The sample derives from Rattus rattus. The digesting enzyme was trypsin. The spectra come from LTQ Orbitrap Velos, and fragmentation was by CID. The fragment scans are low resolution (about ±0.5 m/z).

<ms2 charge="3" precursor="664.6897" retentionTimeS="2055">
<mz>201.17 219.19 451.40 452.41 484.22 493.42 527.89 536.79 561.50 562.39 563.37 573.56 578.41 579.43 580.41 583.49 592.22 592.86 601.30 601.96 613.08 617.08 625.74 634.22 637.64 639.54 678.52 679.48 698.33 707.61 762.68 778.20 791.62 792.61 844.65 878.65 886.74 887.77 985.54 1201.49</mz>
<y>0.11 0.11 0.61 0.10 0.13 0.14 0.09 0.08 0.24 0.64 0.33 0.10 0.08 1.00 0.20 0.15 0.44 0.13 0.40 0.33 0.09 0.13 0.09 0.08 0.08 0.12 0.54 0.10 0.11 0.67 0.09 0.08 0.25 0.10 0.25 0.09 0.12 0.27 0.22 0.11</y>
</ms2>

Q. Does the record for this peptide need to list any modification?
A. Yes: acetylation on the N-terminus, oxidation on M1, oxidation on M3, an iTRAQ 8-plex tag on K5 and an iTRAQ 8-plex tag on K11.

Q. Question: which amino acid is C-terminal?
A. K, lysine.

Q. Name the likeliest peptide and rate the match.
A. (+42.01)-M(+15.99)TM(+15.99)DK(+304.21)SELVQK(+304.21) - 99%

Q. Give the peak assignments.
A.
* 451.40 = y(1)
* 452.41 = y(1) iso1
* 484.22 = b(5)-H2O++
* 493.42 = b(5)++
* 527.89 = b(6)-H2O++
* 536.79 = b(6)++
* 561.50 = y(2)-H2O
* 562.39 = y(2)-NH3 or y(9)-H2O+++
* 579.43 = y(2)
* 580.41 = y(2) iso1
* 601.30 = b(7)++
* 678.52 = y(3)
* 679.48 = y(3) iso1
* 698.33 = b(9)-H2O++
* 707.61 = b(9)++
* 762.68 = b(10)-H2O++
* 778.20 = y(8)++
* 791.62 = y(4)
* 792.61 = y(4) iso1
* 985.54 = b(5)
* 1201.49 = b(7)

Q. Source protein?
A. 14-3-3 protein beta/alpha (Ywhab, P35213, Rattus norvegicus), residues 1 to 11.

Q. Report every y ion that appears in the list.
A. y1, y2, y3, y4 and y8.

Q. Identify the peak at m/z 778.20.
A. The ion y(8)++ gives the peak at m/z 778.20; it corresponds to the last 8 residues (DKSELVQK), charge 2+.